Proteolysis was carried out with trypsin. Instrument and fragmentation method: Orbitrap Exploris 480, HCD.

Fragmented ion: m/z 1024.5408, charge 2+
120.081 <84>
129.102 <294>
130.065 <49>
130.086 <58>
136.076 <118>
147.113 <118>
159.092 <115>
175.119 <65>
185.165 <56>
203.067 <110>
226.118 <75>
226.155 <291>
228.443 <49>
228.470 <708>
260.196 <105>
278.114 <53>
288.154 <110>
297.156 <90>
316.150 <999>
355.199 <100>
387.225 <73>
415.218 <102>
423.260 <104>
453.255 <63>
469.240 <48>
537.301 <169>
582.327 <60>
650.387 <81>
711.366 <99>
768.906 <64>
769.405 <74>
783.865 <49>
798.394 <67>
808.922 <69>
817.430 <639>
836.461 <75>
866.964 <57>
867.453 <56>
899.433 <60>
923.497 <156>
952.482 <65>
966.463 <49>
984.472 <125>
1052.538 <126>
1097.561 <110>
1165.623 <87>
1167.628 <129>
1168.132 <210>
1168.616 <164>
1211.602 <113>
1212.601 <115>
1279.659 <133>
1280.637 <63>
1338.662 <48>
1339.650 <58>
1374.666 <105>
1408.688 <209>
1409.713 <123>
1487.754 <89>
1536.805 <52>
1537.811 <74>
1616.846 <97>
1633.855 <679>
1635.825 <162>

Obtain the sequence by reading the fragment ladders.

The uncharged mass of the precursor at m/z 1024.5408 (2+) is 2047.067 Da.

y series (read from the C-terminus; start 19.018, water plus a proton):
y1 147.113: +128.095 = K
y2 260.196: +113.083 = L/I
y3 423.260: +163.064 = Y
y4 537.301: +114.041 = N
y5 650.387: +113.086 = L/I
y6 836.461: +186.074 = W
y7 923.497: +87.036 = S
y8 1052.538: +129.041 = E
y9 1165.623: +113.085 = L/I
y10 1279.659: +114.036 = N
y12 1536.805: +257.146 = a gap that fits E + K, or R + T (order open)
y13 1633.855: +97.050 = P
From the last y ion up to MH+: 414.22 = a gap (residues unknown)

b fragments, read from the N-terminus, starting with one proton (1.007):
b2 203.067: +202.060 = a gap that fits A + M, or C + V, or D + S (order open)
b3 316.150: +113.083 = L/I
b4 415.218: +99.068 = V
b ion 769.405: +354.187 = a gap (residues unknown)
b ion 1212.601: +443.196 = a gap (residues unknown)

These singly charged ions give only part of the sequence: {202.060}LVP{257.146}NLESWLNYLK. L is written for L/I.

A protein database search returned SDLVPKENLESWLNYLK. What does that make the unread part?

202.060: SD, 202.059 by calculation
257.146: KE, 257.138 by calculation
Its calculated mass is 2047.063 Da, and the precursor gives 2047.067.

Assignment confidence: 99%
Fragment annotation: 129.10 y1-H2O | 130.09 y1-NH3 | 136.08 imm Y | 147.11 y1 | 159.09 imm W | 203.07 b2 | 226.16 internal-PK | 260.20 y2 | 278.11 internal-NY | 288.15 a3 | 316.15 b3 | 355.20 internal-PKE | 387.23 a4 | 415.22 b4 | 423.26 y3 | 469.24 internal-PKEN | 537.30 y4 | 582.33 internal-PKENL | 650.39 y5 | 711.37 internal-PKENLE | 768.91 y12 2+ | 769.41 b7 | 808.92 y13-NH3 2+ | 817.43 y13 2+ | 836.46 y6 | 866.96 y14 2+ | 923.50 y7 | 1052.54 y8 | 1165.62 y9 | 1212.60 b11 | 1279.66 y10 | 1536.81 y12 | 1537.81 y12 isotope | 1633.86 y13